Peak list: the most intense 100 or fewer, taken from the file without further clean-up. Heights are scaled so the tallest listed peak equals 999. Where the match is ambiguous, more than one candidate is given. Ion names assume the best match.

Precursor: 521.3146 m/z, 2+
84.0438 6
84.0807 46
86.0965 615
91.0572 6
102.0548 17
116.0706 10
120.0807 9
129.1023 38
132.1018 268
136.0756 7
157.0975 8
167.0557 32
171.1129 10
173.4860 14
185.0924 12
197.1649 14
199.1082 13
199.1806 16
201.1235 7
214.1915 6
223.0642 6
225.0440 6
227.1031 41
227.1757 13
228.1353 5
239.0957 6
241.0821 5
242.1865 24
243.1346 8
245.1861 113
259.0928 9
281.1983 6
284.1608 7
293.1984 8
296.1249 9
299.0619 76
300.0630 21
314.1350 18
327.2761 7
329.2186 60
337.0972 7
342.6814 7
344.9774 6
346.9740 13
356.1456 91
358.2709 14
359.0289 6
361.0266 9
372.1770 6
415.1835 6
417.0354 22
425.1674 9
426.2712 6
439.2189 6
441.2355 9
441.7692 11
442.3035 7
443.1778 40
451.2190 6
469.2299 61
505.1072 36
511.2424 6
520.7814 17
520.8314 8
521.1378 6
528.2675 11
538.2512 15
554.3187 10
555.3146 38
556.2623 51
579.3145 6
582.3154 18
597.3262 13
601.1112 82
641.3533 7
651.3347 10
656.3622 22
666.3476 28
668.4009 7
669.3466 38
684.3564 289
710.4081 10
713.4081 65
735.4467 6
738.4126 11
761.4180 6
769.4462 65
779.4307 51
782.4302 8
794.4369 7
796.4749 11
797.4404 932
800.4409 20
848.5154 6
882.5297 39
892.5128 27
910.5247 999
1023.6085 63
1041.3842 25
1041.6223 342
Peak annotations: 84.0438 [imm(E-H2O)], 84.0807 [imm(K-NH3)], 86.0965 [imm(L/I)], 102.0548 [imm(E)], 132.1018 [y1], 157.0975 [internal SP-CO], 185.0924 [internal SP], 199.1082 [internal PE-CO], 201.1235 [internal LS], 214.1915 [a2], 227.1031 [internal PE], 227.1757 [y2-H2O], 241.0821 [internal EE-H2O], 242.1865 [b2], 243.1346 [internal EL], 245.1861 [y2], 259.0928 [internal EE], 296.1249 [internal SPE-H2O], 314.1350 [internal SPE], 329.2186 [b3], 342.6814 [b6 2+], 356.1456 [internal PEE], 358.2709 [y3], 372.1770 [internal EEL], 426.2712 [b4], 443.1778 [internal SPEE], 469.2299 [internal PEEL], 555.3146 [b5], 582.3154 [internal PEELL], 656.3622 [a6], 666.3476 [b6-H2O], 684.3564 [b6], 713.4081 [y6], 769.4462 [a7], 779.4307 [b7-H2O], 782.4302 [y7-H2O], 797.4404 [b7], 800.4409 [y7], 882.5297 [a8], 892.5128 [b8-H2O], 910.5247 [b8], 1041.6223 [p]
Top hit: KLSPEELLL, 99%
Modifications: none; Formula: C48H84N10O15; Calculated monoisotopic mass: 1040.6118 Da; Precursor mass error: +2.8 ppm; Matched intensity: 83%; Observed mass: 1040.615 Da

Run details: Source species: Homo sapiens. Sample conditions: run type: fraction series; strain: SK-N-MC expressing HLA-A*02:01; material: cells; health: Ewing sarcoma; treatment: untreated; extract: HLA class I peptides (bb7.2 immunoprecipitation); fraction: 1. Keep in mind that nobody digested this sample with a protease before measuring it. MS instrument: Orbitrap Fusion.